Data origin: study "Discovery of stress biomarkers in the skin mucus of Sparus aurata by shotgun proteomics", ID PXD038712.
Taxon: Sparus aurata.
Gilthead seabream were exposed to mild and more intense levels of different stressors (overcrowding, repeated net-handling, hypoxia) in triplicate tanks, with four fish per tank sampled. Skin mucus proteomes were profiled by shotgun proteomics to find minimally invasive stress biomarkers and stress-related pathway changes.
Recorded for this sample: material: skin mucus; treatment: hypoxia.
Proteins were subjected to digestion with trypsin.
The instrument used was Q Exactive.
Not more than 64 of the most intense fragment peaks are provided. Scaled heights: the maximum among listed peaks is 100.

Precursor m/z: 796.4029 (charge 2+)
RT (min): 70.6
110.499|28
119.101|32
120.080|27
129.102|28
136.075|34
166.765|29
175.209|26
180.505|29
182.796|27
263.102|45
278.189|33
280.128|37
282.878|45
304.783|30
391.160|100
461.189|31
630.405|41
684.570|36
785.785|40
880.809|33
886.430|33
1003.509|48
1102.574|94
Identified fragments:
| m/z | ion |
|---|---|
| 120.080 | Imm-F |
| 129.102 | y1-H2O+ |
| 136.075 | Imm-Y |
| 263.102 | b2+ |
| 391.160 | b3+ |
| 1003.509 | y8+ |
| 1102.574 | y9+ |
Top hit: FDQVVTYQTTVYK
Estimated confidence: 90%
Calculated monoisotopic mass: 1590.7930 Da
Precursor mass error: -1.1 ppm
Explained intensity: 41%
Bonds covered: 4 of 12
Protein's organism: Sparus aurata
Observed mass: 1590.791 Da
Order not shown by the fragments: F1-D2, T6-K13